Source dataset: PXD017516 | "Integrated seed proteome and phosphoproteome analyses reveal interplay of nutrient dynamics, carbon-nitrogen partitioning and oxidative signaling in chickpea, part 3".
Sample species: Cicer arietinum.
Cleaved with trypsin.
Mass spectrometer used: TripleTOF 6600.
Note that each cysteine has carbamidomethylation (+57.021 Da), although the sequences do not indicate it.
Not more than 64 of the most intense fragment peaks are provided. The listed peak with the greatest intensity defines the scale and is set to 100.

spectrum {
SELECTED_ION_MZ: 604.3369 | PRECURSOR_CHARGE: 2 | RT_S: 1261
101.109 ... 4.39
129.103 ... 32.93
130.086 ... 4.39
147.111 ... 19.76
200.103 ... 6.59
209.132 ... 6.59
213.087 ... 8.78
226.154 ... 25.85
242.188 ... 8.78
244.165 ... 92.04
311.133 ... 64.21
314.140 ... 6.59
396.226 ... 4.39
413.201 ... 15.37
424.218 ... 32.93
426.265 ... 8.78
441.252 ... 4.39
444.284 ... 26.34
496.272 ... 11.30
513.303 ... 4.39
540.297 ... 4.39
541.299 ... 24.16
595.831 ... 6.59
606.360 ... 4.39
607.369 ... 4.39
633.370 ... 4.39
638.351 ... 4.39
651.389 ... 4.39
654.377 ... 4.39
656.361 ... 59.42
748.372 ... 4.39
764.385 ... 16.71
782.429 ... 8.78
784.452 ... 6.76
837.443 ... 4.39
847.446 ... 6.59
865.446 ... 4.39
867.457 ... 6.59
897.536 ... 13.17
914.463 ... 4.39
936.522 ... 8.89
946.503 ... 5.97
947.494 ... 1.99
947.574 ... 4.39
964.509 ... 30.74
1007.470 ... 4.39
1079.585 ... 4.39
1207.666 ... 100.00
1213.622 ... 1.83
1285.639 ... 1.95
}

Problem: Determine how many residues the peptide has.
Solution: 11 residues long.

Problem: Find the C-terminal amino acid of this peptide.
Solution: Lysine (K).

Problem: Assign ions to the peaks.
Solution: [(101.109, "imm(K)"), (129.103, "y1-H2O"), (130.086, "y1-NH3"), (147.111, "y1"), (200.103, "AQ internal"), (213.087, "PD internal"), (226.154, "y2-H2O"), (242.188, "LK internal"), (244.165, "y2"), (311.133, "b3"), (396.226, "a4"), (413.201, "PDTV internal"), (424.218, "b4"), (426.265, "y4-H2O"), (444.284, "y4"), (513.303, "y9^2"), (541.299, "y5-H2O"), (595.831, "precursor-NH3^2"), (638.351, "y6-H2O"), (656.361, "y6"), (764.385, "b7"), (784.452, "y7"), (837.443, "a8"), (847.446, "b8-H2O"), (865.446, "b8"), (897.536, "y8"), (946.503, "b9-H2O"), (947.494, "b9-NH3"), (964.509, "b9"), (1207.666, "precursor")]

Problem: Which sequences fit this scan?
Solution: {"(-17.03)-QAQLKPDTVPK": 0.99}

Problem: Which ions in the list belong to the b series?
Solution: b3, b4, b7, b8 and b9.

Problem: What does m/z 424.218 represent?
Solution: That's b4 at m/z 424.218, in other words the first 4 residues (QAQL), charge 1+.

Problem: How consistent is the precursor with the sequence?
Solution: Against the calculated m/z of 604.3377, the error is -1.3 ppm.